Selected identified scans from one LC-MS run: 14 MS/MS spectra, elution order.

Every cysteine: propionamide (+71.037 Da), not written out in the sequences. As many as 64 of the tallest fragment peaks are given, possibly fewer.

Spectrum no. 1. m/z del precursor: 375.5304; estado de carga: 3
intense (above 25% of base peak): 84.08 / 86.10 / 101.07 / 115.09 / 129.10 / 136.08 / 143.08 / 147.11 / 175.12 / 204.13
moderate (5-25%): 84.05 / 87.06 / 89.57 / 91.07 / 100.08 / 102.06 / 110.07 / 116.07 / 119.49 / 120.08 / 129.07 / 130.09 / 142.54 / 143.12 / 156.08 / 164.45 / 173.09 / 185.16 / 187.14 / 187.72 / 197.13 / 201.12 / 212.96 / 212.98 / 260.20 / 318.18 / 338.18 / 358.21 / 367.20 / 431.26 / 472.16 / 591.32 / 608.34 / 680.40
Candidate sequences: {"KFMGTELNGK": 0.90}
Calculated monoisotopic mass: 1123.5696 Da
Mass error: -0.2 ppm
Explained intensity: 48%
Neutral mass: 1123.569 Da
Order not shown by the fragments: K1-E6
Peak labels: 84.05 -> immonium E-H2O | 84.08 -> immonium K-NH3 | 86.10 -> immonium L/I | 87.06 -> immonium N | 102.06 -> immonium E | 120.08 -> immonium F | 129.10 -> y(1)-H2O | 130.09 -> y(1)-NH3 | 147.11 -> y(1) | 204.13 -> y(2) | 318.18 -> y(3) | 431.26 -> y(4)

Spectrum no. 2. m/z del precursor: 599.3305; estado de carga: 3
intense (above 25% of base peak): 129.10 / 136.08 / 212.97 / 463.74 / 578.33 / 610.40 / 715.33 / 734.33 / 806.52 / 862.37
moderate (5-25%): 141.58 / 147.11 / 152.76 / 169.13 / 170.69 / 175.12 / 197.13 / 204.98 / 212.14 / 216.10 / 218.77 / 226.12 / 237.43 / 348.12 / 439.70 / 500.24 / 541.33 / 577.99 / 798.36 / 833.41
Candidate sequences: {"LRNESDM(+15.99)KPVPIVGPK": 0.90}
Calculated monoisotopic mass: 1794.9662 Da
Mass error: +1.9 ppm
Explained intensity: 47%
Neutral mass: 1794.970 Da
Order not shown by the fragments: L1-D6, P9-V10, P11-P15
Peak labels: 129.10 -> y(1)-H2O | 147.11 -> y(1) | 541.33 -> y(10)^2 | 577.99 -> p-CH4SO^3 | 610.40 -> y(6) | 715.33 -> b(6) | 806.52 -> y(8) | 862.37 -> b(7)

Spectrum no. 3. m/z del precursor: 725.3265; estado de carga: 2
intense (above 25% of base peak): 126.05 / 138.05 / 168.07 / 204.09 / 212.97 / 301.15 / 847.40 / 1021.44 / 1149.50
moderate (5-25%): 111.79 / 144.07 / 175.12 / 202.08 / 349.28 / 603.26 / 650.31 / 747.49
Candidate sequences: {"NSVQCPESMEVR": 0.90}
Calculated monoisotopic mass: 1448.6388 Da
Mass error: -0.2 ppm
Explained intensity: 47%
Neutral mass: 1448.638 Da
Order not shown by the fragments: N1-S2, P6-V11
Peak labels: 175.12 -> y(1) | 202.08 -> b(2) | 301.15 -> b(3) | 603.26 -> b(5) | 847.40 -> y(7) | 1021.44 -> y(8) | 1149.50 -> y(9)

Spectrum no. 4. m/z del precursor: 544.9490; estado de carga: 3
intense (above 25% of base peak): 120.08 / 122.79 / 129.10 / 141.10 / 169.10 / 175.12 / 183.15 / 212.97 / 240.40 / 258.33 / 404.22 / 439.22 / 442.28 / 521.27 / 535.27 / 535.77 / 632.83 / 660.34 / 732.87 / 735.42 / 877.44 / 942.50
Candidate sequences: {"APAETEDALGHVLGPR": 0.90}
Calculated monoisotopic mass: 1631.8267 Da
Mass error: -1.0 ppm
Explained intensity: 45%
Neutral mass: 1631.825 Da
Order not shown by the fragments: A3-E4, T5-L9, G10-V12, L13-P15
Peak labels: 141.10 -> a(2) | 169.10 -> b(2) | 175.12 -> y(1) | 442.28 -> y(4) | 521.27 -> y(15)^3 | 632.83 -> y(12)^2 | 732.87 -> y(14)^2 | 735.42 -> y(7)

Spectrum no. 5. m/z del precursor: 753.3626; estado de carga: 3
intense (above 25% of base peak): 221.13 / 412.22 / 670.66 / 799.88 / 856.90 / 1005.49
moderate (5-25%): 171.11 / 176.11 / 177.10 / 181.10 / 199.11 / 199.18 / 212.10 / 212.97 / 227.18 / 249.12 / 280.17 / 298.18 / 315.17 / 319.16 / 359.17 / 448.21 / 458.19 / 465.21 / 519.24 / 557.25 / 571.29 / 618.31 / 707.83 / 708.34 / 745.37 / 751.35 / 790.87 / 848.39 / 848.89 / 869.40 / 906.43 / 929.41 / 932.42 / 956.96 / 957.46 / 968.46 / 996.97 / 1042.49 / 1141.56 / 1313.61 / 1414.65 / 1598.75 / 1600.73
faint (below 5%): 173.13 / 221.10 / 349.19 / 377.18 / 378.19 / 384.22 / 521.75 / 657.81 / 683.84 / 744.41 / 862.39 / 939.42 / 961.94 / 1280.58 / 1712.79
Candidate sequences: {"TFPTVNPSTGDVICHVAEGDK": 0.99}
Calculated monoisotopic mass: 2257.0685 Da
Mass error: -1.1 ppm
Explained intensity: 84%
Neutral mass: 2257.066 Da
Order not shown by the fragments: T1-F2, G10-D11, G19-K21
Peak labels: 171.11 -> VA internal | 181.10 -> PT-H2O internal | 199.11 -> PT internal | 212.10 -> NP internal | 221.13 -> a(2) | 249.12 -> b(2) | 280.17 -> PTV-H2O internal | 298.18 -> PTV internal | 315.17 -> TVN internal | 319.16 -> y(3) | 378.19 -> y(7)^2 | 412.22 -> PTVN internal | 448.21 -> y(4) | 458.19 -> PSTGD internal | 465.21 -> y(8)^2 | 519.24 -> y(5) | 521.75 -> y(9)^2 | 557.25 -> PSTGDV internal | 571.29 -> y(10)^2 | 618.31 -> y(6) | 670.66 -> y(19)^3 | 707.83 -> y(13)^2 | 708.34 -> y(13)^2 13C | 751.35 -> y(14)^2 | 790.87 -> y(15)-H2O^2 | 799.88 -> y(15)^2 | 848.39 -> y(16)-NH3^2 | 848.89 -> y(16)-NH3^2 13C | 856.90 -> y(16)^2 | 906.43 -> y(17)^2 | 929.41 -> y(8) | 956.96 -> y(18)^2 | 957.46 -> y(18)^2 13C | 961.94 -> b(18)-NH3^2 | 996.97 -> y(19)-NH3^2 | 1005.49 -> y(19)^2 | 1042.49 -> y(9) | 1141.56 -> y(10) | 1313.61 -> y(12) | 1414.65 -> y(13) | 1598.75 -> y(15) | 1712.79 -> y(16)

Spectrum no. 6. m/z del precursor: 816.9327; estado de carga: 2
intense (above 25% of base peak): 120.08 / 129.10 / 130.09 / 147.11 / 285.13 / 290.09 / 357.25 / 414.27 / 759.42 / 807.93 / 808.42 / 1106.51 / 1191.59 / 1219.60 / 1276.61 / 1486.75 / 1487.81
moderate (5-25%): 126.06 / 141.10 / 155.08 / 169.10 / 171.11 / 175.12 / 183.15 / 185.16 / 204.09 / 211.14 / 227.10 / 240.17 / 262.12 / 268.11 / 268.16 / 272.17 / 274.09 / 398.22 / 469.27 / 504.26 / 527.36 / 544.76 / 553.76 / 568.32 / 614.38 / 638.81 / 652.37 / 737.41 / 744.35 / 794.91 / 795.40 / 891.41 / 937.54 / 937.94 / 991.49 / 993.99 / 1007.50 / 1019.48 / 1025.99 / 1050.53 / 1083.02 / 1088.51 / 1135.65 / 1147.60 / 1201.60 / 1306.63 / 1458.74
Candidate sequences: {"DTIREEFQSLGPIK": 0.99}
Calculated monoisotopic mass: 1631.8519 Da
Mass error: -0.6 ppm
Explained intensity: 64%
Neutral mass: 1631.851 Da
Order not shown by the fragments: T2-R4, P12-I13
Peak labels: 120.08 -> immonium F | 129.10 -> y(1)-H2O | 130.09 -> y(1)-NH3 | 147.11 -> y(1) | 155.08 -> GP internal | 171.11 -> LG internal | 183.15 -> PI-CO internal | 211.14 -> PI internal | 268.16 -> LGP internal | 357.25 -> y(3) | 414.27 -> y(4) | 527.36 -> y(5) | 544.76 -> b(9)-H2O^2 | 553.76 -> b(9)^2 | 614.38 -> y(6) | 638.81 -> b(11)^2 | 744.35 -> b(6) | 759.42 -> y(13)^2 | 807.93 -> p-H2O^2 | 808.42 -> p-NH3^2 | 891.41 -> b(7) | 991.49 -> a(8) | 1019.48 -> b(8) | 1088.51 -> b(9)-H2O | 1106.51 -> b(9) | 1147.60 -> y(10) | 1201.60 -> b(10)-H2O | 1219.60 -> b(10) | 1276.61 -> b(11) | 1486.75 -> b(13)

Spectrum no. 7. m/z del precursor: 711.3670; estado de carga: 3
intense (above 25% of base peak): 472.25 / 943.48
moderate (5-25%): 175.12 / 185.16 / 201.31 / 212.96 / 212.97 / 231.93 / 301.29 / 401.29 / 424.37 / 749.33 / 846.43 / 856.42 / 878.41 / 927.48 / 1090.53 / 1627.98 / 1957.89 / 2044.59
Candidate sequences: {"IDVIKQDDYVPSDQDLLR": 0.90}
Calculated monoisotopic mass: 2131.0797 Da
Mass error: -0.3 ppm
Explained intensity: 70%
Neutral mass: 2131.079 Da
Order not shown by the fragments: I1-D8, S12-D15
Peak labels: 175.12 -> y(1) | 401.29 -> y(3) | 472.25 -> y(8)^2 | 846.43 -> y(7) | 927.48 -> b(8) | 943.48 -> y(8) | 1090.53 -> b(9)

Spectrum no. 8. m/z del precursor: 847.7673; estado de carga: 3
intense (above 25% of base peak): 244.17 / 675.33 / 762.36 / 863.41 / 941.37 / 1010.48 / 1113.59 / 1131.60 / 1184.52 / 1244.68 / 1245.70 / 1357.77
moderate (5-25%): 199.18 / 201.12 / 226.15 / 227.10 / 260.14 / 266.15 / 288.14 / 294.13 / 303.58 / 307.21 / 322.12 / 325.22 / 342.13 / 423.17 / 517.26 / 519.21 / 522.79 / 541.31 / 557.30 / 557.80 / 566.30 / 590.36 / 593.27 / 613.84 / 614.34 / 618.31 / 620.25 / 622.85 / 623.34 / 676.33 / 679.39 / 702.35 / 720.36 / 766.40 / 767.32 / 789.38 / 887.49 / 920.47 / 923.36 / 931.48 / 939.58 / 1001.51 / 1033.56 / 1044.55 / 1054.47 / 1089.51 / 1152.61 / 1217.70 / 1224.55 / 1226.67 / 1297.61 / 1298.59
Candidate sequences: {"KPVPPAPEDLSIICFTSGTTGDPK": 0.99}
Calculated monoisotopic mass: 2540.2832 Da
Mass error: -1.2 ppm
Explained intensity: 74%
Neutral mass: 2540.280 Da
Order not shown by the fragments: K1-P2, P4-A6, P7-D9, T20-D22, P23-K24
Peak labels: 201.12 -> LS internal | 226.15 -> b(2) | 227.10 -> PE internal | 244.17 -> y(2) | 260.14 -> IC-CO internal | 266.15 -> PPA internal | 288.14 -> IC internal | 294.13 -> CF-CO internal | 307.21 -> b(3)-H2O | 322.12 -> CF internal | 325.22 -> b(3) | 342.13 -> PED internal | 423.17 -> CFT internal | 517.26 -> y(5) | 522.79 -> b(10)^2 | 557.30 -> b(11)-H2O^2 | 557.80 -> b(11)-H2O^2 13C | 566.30 -> b(11)^2 | 590.36 -> b(6) | 613.84 -> b(12)-H2O^2 | 614.34 -> b(12)-NH3^2 | 618.31 -> y(6) | 622.85 -> b(12)^2 | 675.33 -> y(7) | 679.39 -> b(13)^2 | 762.36 -> y(8) | 863.41 -> y(9) | 931.48 -> b(9) | 1010.48 -> y(10) | 1044.55 -> b(10) | 1113.59 -> b(11)-H2O | 1131.60 -> b(11) | 1184.52 -> y(11) | 1226.67 -> b(12)-H2O | 1244.68 -> b(12) | 1297.61 -> y(12) | 1357.77 -> b(13)

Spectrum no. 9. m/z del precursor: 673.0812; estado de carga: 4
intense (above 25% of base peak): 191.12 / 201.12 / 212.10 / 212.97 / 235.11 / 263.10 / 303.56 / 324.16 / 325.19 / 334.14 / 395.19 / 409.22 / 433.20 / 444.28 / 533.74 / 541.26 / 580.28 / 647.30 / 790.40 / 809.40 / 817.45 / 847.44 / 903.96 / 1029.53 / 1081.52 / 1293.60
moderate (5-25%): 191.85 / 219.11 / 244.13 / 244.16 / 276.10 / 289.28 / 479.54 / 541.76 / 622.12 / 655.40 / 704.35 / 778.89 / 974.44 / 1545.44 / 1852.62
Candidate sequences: {"AFDFVPPEAVSEQKDPDPEFPTVK": 0.90}
Calculated monoisotopic mass: 2688.2959 Da
Mass error: -0.1 ppm
Explained intensity: 33%
Neutral mass: 2688.296 Da
Order not shown by the fragments: A1-F2, F4-V5, P6-D15, P16-D17, P18-F20, P21-K24
Peak labels: 191.12 -> a(2) | 219.11 -> b(2) | 324.16 -> PPE internal | 334.14 -> b(3) | 395.19 -> PPEA internal | 409.22 -> y(7)^2 | 444.28 -> y(4) | 580.28 -> b(5) | 817.45 -> y(7) | 1029.53 -> y(9)

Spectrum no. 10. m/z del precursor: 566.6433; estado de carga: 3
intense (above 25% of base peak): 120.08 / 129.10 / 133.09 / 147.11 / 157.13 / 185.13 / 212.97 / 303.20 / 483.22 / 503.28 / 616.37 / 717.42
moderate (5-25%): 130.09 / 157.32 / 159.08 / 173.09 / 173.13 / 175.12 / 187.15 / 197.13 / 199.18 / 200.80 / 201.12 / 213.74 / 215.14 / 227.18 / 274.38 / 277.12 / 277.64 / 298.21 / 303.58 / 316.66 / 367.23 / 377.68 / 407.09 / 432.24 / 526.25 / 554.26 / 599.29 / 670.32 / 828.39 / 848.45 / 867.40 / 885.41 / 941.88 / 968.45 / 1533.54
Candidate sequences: {"LAILSLTTGGTASMFSK": 0.90}
Calculated monoisotopic mass: 1696.9070 Da
Mass error: +0.7 ppm
Explained intensity: 40%
Neutral mass: 1696.908 Da
Order not shown by the fragments: L1-A2, L4-T8, G10-T11, S13-S16
Peak labels: 120.08 -> immonium F | 129.10 -> y(1)-H2O | 130.09 -> y(1)-NH3 | 147.11 -> y(1) | 157.13 -> a(2) | 185.13 -> b(2) | 298.21 -> b(3) | 377.68 -> y(7)-NH3^2 | 599.29 -> y(5) | 670.32 -> y(6) | 828.39 -> y(8) | 867.40 -> y(9)-H2O | 885.41 -> y(9) | 968.45 -> y(10)-H2O
Likely also present: ESVNAAFEMTLAEGVK (3+, m/z 565.95): 303.20 -> y(3) | 432.24 -> y(4) | 503.28 -> y(5) | 616.37 -> y(6) | 717.42 -> y(7)

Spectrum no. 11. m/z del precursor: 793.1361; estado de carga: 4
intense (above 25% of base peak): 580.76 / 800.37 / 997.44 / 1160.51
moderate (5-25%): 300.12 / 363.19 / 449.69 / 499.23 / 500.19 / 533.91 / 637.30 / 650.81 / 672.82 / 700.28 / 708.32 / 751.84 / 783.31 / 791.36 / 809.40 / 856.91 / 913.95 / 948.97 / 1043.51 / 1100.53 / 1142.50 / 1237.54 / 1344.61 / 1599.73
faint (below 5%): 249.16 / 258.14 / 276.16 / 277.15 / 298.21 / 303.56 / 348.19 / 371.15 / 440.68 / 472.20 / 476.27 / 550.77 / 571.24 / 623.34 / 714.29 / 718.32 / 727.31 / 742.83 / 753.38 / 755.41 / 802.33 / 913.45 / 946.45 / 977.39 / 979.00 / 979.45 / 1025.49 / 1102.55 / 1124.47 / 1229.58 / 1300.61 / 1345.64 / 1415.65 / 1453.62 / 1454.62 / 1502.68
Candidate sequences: {"SPEEGAETPVYLALLPSDAEGPHGEFISEK": 0.95}
Calculated monoisotopic mass: 3168.5139 Da
Mass error: +0.4 ppm
Explained intensity: 75%
Neutral mass: 3168.515 Da
Order not shown by the fragments: S1-G5, T8-V10, G24-E25, E29-K30
Peak labels: 249.16 -> YL-CO internal | 258.14 -> y(2)-H2O | 276.16 -> y(2) | 277.15 -> YL internal | 298.21 -> LAL internal | 300.12 -> PSD internal | 348.19 -> YLA internal | 363.19 -> y(3) | 371.15 -> PSDA internal | 472.20 -> a(5) | 476.27 -> y(4) | 500.19 -> b(5) | 533.91 -> y(15)^3 | 550.77 -> y(10)^2 | 571.24 -> b(6) | 623.34 -> y(5) | 650.81 -> y(12)^2 | 700.28 -> b(7) | 708.32 -> y(13)^2 | 742.83 -> y(14)-H2O^2 | 751.84 -> y(14)^2 | 783.31 -> b(8)-H2O | 791.36 -> y(15)-H2O^2 | 800.37 -> y(15)^2 | 809.40 -> y(7) | 856.91 -> y(16)^2 | 913.45 -> y(17)^2 | 913.95 -> y(17)^2 13C | 946.45 -> y(8) | 948.97 -> y(18)^2 | 979.45 -> b(10)-H2O | 997.44 -> b(10) | 1025.49 -> y(9)-H2O | 1043.51 -> y(9) | 1100.53 -> y(10) | 1142.50 -> b(11)-H2O | 1160.51 -> b(11) | 1229.58 -> y(11) | 1300.61 -> y(12) | 1344.61 -> b(13) | 1415.65 -> y(13) | 1502.68 -> y(14) | 1599.73 -> y(15)

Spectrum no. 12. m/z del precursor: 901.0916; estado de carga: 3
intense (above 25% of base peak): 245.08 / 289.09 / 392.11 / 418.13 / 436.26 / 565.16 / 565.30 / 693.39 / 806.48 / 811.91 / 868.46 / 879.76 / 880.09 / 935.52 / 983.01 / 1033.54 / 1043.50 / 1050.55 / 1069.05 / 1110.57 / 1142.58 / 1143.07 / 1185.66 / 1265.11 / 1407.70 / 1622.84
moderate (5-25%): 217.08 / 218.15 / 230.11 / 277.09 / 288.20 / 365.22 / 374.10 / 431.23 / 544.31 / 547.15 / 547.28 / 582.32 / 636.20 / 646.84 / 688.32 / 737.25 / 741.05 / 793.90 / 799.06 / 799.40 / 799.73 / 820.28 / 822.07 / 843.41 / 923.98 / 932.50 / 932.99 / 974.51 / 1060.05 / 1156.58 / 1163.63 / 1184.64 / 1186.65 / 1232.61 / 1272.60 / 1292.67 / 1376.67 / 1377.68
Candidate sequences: {"(+42.01)-MDEM(+15.99)ATTQISKDELDELKEAFAK": 0.99}
Calculated monoisotopic mass: 2700.2510 Da
Mass error: +0.7 ppm
Explained intensity: 75%
Neutral mass: 2700.253 Da
Order not shown by the fragments: S10-K11, A22-K23
Peak labels: 217.08 -> DE-CO internal | 218.15 -> y(2) | 230.11 -> TQ internal | 245.08 -> DE internal | 277.09 -> EM(+15.99) internal | 289.09 -> b(2) | 365.22 -> y(3) | 374.10 -> DEM(+15.99)-H2O internal | 392.11 -> DEM(+15.99) internal | 418.13 -> b(3) | 436.26 -> y(4) | 547.15 -> b(4)-H2O | 547.28 -> y(5)-H2O | 565.16 -> b(4) | 565.30 -> y(5) | 582.32 -> y(10)^2 | 636.20 -> b(5) | 646.84 -> y(11)^2 | 693.39 -> y(6) | 737.25 -> b(6) | 806.48 -> y(7) | 811.91 -> y(14)^2 | 820.28 -> b(7)-H2O | 843.41 -> y(22)^3 | 868.46 -> y(15)^2 | 879.76 -> p-CH4SO^3 | 880.09 -> p-CH4SO^3 13C | 923.98 -> y(16)-NH3^2 | 932.50 -> y(16)^2 | 935.52 -> y(8) | 974.51 -> y(17)-NH3^2 | 983.01 -> y(17)^2 | 1033.54 -> y(18)^2 | 1050.55 -> y(9) | 1060.05 -> y(19)-H2O^2 | 1069.05 -> y(19)^2 | 1110.57 -> y(20)-CH4SO^2 | 1142.58 -> y(20)^2 | 1163.63 -> y(10) | 1292.67 -> y(11) | 1407.70 -> y(12) | 1622.84 -> y(14)

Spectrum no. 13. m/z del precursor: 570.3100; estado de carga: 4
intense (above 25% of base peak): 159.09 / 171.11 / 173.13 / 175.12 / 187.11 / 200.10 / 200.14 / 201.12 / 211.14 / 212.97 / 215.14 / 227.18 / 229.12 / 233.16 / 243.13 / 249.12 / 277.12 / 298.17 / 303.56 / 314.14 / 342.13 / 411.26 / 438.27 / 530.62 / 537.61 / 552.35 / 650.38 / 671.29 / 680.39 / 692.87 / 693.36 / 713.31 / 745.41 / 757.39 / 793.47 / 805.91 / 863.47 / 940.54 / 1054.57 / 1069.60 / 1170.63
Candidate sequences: {"SPIILGSPEDVTEFLEIYKK": 0.99}
Calculated monoisotopic mass: 2277.2144 Da
Mass error: -1.5 ppm
Explained intensity: 39%
Neutral mass: 2277.211 Da
Order not shown by the fragments: S1-I3, L5-S7, D10-V11, E16-I17, Y18-K20
Peak labels: 298.17 -> b(3) | 342.13 -> PED internal | 411.26 -> b(4) | 438.27 -> y(3) | 537.61 -> y(13)^3 | 650.38 -> b(7)-H2O | 671.29 -> PEDVTE internal | 680.39 -> y(5) | 692.87 -> y(11)^2 | 757.39 -> y(12)^2 | 793.47 -> y(6) | 805.91 -> y(13)^2 | 940.54 -> y(7) | 1069.60 -> y(8) | 1170.63 -> y(9)

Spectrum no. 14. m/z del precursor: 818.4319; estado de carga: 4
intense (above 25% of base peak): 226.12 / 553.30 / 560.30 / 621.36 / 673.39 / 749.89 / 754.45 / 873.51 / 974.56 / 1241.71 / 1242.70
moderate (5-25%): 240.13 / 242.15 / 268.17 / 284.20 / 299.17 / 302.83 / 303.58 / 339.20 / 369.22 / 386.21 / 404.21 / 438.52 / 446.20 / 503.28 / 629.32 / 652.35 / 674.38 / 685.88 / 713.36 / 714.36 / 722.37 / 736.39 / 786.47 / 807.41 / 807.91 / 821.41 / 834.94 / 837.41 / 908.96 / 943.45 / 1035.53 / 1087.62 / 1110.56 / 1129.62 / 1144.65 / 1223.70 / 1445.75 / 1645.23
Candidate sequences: {"VDPQLVDGHLSYFLGAIGM(+15.99)PGLTSLIGVQEK": 0.90}
Calculated monoisotopic mass: 3269.7006 Da
Mass error: -0.6 ppm
Explained intensity: 61%
Neutral mass: 3269.698 Da
Order not shown by the fragments: V1-L5, D7-G15, A16-I17, G18-M19, Q29-K31
Peak labels: 226.12 -> PQ internal | 242.15 -> QL internal | 268.17 -> PGL internal | 284.20 -> LIG internal | 299.17 -> GAIG internal | 339.20 -> PQL internal | 369.22 -> PGLT internal | 386.21 -> y(3)-H2O | 404.21 -> y(3) | 503.28 -> y(4) | 553.30 -> b(5) | 560.30 -> y(5) | 621.36 -> y(12)^2 | 652.35 -> b(6) | 673.39 -> y(6) | 685.88 -> y(13)-H2O^2 | 786.47 -> y(7) | 821.41 -> b(15)^2 | 834.94 -> y(17)-H2O^2 | 873.51 -> y(8) | 943.45 -> b(9)-H2O | 974.56 -> y(9) | 1087.62 -> y(10) | 1144.65 -> y(11) | 1223.70 -> y(12)-H2O | 1241.71 -> y(12) | 1445.75 -> y(14)

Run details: Species of origin: Bos taurus. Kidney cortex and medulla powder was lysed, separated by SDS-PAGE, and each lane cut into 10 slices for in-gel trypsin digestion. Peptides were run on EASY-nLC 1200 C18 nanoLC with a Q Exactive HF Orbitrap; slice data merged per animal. Sample details: strain: German Holstein; material: kidney cortex and medulla; medium: total mixed ration, 15% crude protein. Proteolysis: trypsin. The data come from Q Exactive HF.